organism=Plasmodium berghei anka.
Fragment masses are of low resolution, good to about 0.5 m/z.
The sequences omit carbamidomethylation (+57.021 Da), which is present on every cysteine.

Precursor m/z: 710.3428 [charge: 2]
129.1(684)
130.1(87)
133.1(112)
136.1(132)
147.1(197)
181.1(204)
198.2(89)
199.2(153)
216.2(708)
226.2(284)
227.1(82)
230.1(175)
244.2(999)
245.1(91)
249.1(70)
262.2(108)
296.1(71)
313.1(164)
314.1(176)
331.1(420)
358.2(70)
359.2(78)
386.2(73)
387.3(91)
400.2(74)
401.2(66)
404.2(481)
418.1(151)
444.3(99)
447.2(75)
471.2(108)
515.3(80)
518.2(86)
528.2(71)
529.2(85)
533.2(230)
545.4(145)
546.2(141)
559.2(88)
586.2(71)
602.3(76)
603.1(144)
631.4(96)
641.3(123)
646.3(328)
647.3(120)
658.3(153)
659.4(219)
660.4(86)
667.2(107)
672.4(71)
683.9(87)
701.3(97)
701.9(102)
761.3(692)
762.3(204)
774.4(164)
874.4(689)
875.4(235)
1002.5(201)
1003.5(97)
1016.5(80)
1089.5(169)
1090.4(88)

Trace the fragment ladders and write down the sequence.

Precursor neutral mass is 1418.671 Da (m/z 710.3428, charge state 2+).

y series, read from the C-terminus, starting from water plus a proton (19.018):
y1 147.1: +128.1 = K/Q
y2 244.2: +97.1 = P
y3 404.2: +160.0 = C(+57.02)
y4 533.2: +129.0 = E
y5 646.3: +113.1 = L/I
y6 761.3: +115.0 = D
y7 874.4: +113.1 = L/I
y8 1002.5: +128.1 = K/Q
y9 1089.5: +87.0 = S
MH+ minus the last y ion: 330.2 = a stretch that the mass alone does not identify

From a start of one proton (1.007), the b ions read from the N-terminal end:
b2 216.2: +215.2 = tentatively K/Q + S, or N + T, order unknown
b3 331.1: +114.9 = D
b4 418.1: +87.0 = S
b6 659.4: +241.3 = tentatively K/Q + L/I, order unknown
b7 774.4: +115.0 = D
b9 1016.5: +242.1 = tentatively E + L/I, or K/Q + N, order unknown
Delta mass, final b ion to full peptide (MH+ minus water): 385.2 = a stretch that the mass alone does not identify

So far the sequence reads <gap 215.2>DS(K/Q)LDLECP(K/Q), with masses in place of the unread parts. Mass does not tell L from I, so L stands for either.

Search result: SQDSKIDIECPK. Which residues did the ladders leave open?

- SQ: calculated 215.091, observed 215.2
Peptide mass: 1418.671 Da (calculated).

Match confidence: 99%
Peaks accounted for:
  244.2 y2
  216.2 b2
  761.3 y6
  874.4 y7
  129.1 y1-H2O
  404.2 y3
  331.1 b3
  646.3 y5
  226.2 y2-H2O
  875.4 y7 13C
  533.2 y4
  659.4 b6
  762.3 y6 13C
  1002.5 y8
  147.1 y1
  314.1 b3-NH3
  1089.5 y9
  774.4 b7
  313.1 b3-H2O
  418.1 b4
  545.4 y9++
  641.3 b6-H2O
  647.3 y5 13C
  701.3 precursor-H2O++
  1003.5 y8 13C
  631.4 a6
  1090.4 y9 13C
  518.2 a5
  660.4 b6 13C
  529.2 b5-NH3
  515.3 y4-H2O
  1016.5 b9
  400.2 b4-H2O
  386.2 y3-H2O
  528.2 b5-H2O